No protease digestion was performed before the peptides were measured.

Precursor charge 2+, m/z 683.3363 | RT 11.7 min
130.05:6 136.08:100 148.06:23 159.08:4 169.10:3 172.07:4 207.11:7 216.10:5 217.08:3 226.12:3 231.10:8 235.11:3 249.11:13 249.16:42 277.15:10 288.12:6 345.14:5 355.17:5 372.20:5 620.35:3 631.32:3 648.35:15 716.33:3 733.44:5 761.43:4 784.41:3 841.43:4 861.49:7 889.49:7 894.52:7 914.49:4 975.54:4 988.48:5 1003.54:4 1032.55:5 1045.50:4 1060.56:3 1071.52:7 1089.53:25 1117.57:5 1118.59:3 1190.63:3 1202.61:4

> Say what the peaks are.
130.05: y1-H2O | 136.08: imm. Y | 148.06: y1 | 159.08: internal GT | 172.07: internal NG | 216.10: internal TN | 231.10: y2-H2O | 249.11: y2 | 249.16: a2 | 277.15: b2 | 288.12: y3-H2O | 345.14: y4-H2O | 372.20: internal TNR | 620.35: a5 | 631.32: b5-NH3 | 648.35: b5 | 733.44: a6 | 761.43: b6 | 861.49: a7 | 889.49: b7 | 975.54: a8 | 988.48: y9 | 1003.54: b8 | 1032.55: a9 | 1060.56: b9 | 1071.52: y10-H2O | 1089.53: y10 | 1117.57: b10 | 1202.61: y11

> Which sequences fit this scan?
YLTNRIQNGGTE
Confidence: good, 90%
Also possible: -

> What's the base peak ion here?
The annotation at m/z 136.08 is imm. Y, which stands for the immonium ion of tyrosine.